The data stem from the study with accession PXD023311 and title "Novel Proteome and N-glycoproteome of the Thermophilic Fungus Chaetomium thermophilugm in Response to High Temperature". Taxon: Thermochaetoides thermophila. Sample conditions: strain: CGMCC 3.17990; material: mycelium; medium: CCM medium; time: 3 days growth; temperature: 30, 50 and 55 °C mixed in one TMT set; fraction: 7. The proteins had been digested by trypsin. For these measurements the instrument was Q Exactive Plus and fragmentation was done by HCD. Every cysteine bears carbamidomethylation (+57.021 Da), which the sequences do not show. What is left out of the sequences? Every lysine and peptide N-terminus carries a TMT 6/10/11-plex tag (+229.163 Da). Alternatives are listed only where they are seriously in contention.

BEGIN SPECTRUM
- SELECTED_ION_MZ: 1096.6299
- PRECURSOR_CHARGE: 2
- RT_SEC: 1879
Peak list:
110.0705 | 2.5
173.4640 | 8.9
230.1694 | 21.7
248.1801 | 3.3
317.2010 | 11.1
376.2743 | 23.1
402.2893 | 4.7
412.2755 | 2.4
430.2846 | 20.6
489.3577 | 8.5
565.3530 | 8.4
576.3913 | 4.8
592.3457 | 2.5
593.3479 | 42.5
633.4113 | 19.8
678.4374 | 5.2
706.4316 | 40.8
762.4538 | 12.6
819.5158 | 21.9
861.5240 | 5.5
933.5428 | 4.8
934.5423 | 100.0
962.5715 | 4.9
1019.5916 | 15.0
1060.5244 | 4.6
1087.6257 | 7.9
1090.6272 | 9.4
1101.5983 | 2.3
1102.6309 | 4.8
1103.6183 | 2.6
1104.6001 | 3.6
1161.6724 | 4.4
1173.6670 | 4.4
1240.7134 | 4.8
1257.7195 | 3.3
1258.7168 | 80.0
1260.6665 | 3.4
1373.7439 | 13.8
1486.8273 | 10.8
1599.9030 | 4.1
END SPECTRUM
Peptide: SLYILDPAAGTVEGSIK, probability 0.99
Formula: C94[13C]8H168N20[15N]2O30; Calculated monoisotopic mass: 2191.2506 Da; Intensity explained: 93%; Bond coverage: 16 of 16; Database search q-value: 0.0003
Annotated peaks:
230.1694,whole tag
317.2010,b1
376.2743,y1
402.2893,a2
412.2755,b2-H2O
430.2846,b2
489.3577,y2
565.3530,a3
576.3913,y3
593.3479,b3
633.4113,y4
678.4374,a4
706.4316,b4
762.4538,y5
819.5158,b5
861.5240,y6
934.5423,b6
962.5715,y7
1019.5916,y8
1087.6257,parent-H2O^2
1090.6272,y9
1102.6309,b8
1161.6724,y10
1173.6670,b9
1240.7134,y11-H2O
1258.7168,y11
1373.7439,y12
1486.8273,y13
1599.9030,y14